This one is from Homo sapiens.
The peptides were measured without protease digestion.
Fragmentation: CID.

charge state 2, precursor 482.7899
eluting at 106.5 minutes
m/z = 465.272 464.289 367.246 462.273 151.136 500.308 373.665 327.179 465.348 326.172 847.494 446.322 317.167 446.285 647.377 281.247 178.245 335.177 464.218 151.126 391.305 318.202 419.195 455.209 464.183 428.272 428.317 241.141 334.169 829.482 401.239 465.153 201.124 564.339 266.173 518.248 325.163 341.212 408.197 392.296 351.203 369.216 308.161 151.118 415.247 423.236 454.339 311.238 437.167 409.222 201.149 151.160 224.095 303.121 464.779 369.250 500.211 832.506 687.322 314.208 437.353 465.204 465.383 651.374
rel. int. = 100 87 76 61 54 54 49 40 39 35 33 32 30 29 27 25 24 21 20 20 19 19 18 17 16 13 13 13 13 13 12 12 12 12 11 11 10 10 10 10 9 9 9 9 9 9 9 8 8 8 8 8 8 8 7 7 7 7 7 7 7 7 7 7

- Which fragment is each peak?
  y3 +SLV at 318.202 | y4 +F at 465.272 | y5 +V at 564.339 | y6 +S at 651.374 | b2 +SL at 201.124 | b3 +L at 314.208 | b4 +S at 401.239 | b5 +V at 500.308 | b6 +F at 647.377 | b8 +SL at 847.494 | b8-H2O at 829.482

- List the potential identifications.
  {"SLLSVFSLV": 0.99}

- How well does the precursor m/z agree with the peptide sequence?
  theoretical_mz=482.7893; error=+1.2 ppm.

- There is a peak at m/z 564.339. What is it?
  The ion at m/z 564.339 is y5, corresponding to the last 5 residues (VFSLV), charge 1+.